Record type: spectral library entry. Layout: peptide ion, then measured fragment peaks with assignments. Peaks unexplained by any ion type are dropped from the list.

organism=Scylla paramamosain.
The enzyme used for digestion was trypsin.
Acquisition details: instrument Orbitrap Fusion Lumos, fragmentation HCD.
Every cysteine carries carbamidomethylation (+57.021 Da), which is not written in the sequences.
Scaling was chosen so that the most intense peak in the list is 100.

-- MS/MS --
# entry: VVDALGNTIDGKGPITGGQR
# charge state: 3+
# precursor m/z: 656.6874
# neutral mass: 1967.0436
#Mass,int,label
785.425,100,y8
171.149,82,a2
970.542,73,y10
1085.569,62,y11
175.119,55,y1
728.405,36,y7
314.171,32,b3
199.144,28,b2
518.268,26,y5
286.140,22,int VDA
1198.654,20,y12
273.119,19,int GNT
736.386,18,y15++ 13C
417.220,15,y4
255.109,14,int GNT-H2O
216.098,14,int NT
157.134,13,int AL-CO
913.521,13,y9
300.155,13,int DAL
187.071,12,int DA
768.401,11,y8-NH3
215.103,11,int VD
158.092,11,y1-NH3
172.072,11,int GN
735.887,10,y15++
1299.699,10,y13
112.087,9,R-NH3 immonium
159.076,8,int TG
101.071,8,Q immonium
186.124,8,int GK
215.139,7,int TI
187.144,7,int TI-CO
185.128,7,int AL
1068.549,6,y11-NH3
Estimated confidence: firm, 99%